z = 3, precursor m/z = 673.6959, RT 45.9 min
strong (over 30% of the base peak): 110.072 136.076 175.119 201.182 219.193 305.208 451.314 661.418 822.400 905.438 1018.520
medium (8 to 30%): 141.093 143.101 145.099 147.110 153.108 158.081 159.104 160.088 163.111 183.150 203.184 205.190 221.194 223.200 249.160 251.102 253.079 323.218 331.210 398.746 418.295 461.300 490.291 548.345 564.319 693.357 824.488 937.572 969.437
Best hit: IK(itraq8)DYLLM(ox)EEEFIR
Conf.: 0.99
Mods: an iTRAQ 8-plex tag on K2 and oxidation on M7; Theoretical neutral mass: 2018.0701 Da; Precursor error: -2.1 ppm; Backbone bonds with an ion: 8 of 12; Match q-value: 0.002; Protein: 26S protease regulatory subunit 4 (C7M84_023157, A0A3R7NCQ6); Organism: Penaeus vannamei; Measured neutral mass: 2018.066 Da
Ions assigned: immonium Y = 136.076; y1 = 175.119; b3^2 = 331.210; y4 = 564.319; b3 = 661.418; y5 = 693.357; y6 = 822.400; b4 = 824.488; y7-CH4SO = 905.438; b5 = 937.572; y7 = 969.437; y8-CH4SO = 1018.520

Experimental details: Biological source: Penaeus vannamei. Hepatopancreas protein extraction, iTRAQ labelling of pooled subgroups (3 per group), LC-MS/MS on a Q Exactive HF. Sample conditions: material: hepatopancreas; treatment: white spot syndrome virus infection; time: 12 h post infection. Cleavage enzyme: trypsin. MS instrument: Q Exactive HF.